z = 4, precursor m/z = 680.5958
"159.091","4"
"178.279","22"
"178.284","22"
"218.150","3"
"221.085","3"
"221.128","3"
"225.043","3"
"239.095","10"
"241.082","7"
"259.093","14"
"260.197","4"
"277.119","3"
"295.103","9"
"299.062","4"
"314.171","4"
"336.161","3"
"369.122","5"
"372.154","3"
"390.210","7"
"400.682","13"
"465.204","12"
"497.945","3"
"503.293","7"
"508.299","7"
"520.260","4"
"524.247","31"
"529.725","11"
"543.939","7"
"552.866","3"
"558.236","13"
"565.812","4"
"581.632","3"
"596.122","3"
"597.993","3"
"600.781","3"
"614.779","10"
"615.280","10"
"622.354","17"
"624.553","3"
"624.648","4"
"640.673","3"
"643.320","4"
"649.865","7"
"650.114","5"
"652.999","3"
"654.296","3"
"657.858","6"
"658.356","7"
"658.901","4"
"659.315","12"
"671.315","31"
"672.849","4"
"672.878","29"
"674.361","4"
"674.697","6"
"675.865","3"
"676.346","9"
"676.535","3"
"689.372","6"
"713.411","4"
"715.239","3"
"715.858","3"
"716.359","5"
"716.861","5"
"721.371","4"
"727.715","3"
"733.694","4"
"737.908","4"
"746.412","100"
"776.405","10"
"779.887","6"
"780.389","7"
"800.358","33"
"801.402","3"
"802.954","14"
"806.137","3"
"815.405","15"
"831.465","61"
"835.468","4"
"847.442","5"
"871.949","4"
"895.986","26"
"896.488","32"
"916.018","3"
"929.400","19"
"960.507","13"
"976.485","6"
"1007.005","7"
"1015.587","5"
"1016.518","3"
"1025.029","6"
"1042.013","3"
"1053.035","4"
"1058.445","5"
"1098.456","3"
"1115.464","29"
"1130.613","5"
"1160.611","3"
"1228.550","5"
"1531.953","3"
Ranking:
#1 HVTDAFEEEGIFTLDGSNRLDILK	0.99
Modified residues: none; Error: +1.5 ppm; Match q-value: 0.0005
Peak annotations:
EE-H2O internal: 241.082
EE internal: 259.093
y2: 260.197
FE internal: 277.119
b6++: 336.161
b7++: 400.682
b8++: 465.204
y13+++: 497.945
y9++: 508.299
b5: 524.247
b9++: 529.725
b10++: 558.236
y10++: 565.812
b11++: 614.779
b11++ isotope: 615.280
y11++: 622.354
y17+++: 640.673
a6: 643.320
b6: 671.315
y12++: 672.878
y13++: 746.412
b7: 800.358
y14++: 802.954
y15++: 831.465
y16++: 895.986
y16++ isotope: 896.488
b8: 929.400
y17++: 960.507
y9: 1015.587
y18-NH3++: 1016.518
y18++: 1025.029
b9: 1058.445
b10: 1115.464
y10: 1130.613
b11: 1228.550

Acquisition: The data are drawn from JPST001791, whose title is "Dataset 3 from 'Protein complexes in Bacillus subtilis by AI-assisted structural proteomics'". The sample originates from Bacillus subtilis subsp. subtilis str. 168. Cells crosslinked in suspension with DSSO, lysed; soluble proteome fractionated by protein SEC into pools; tryptic digestion; crosslinked peptides enriched by SCX and separated by peptide SEC; Orbitrap Fusion Lumos or Q Exactive HF LC-MS/MS. Experimental condition: strain: 168; material: cells, soluble proteome; treatment: in-cell crosslinking with DSSO; extract: crosslinked peptides enriched by cation exchange and size exclusion chromatography. The protease here was trypsin. The instrument used was Orbitrap Fusion Lumos.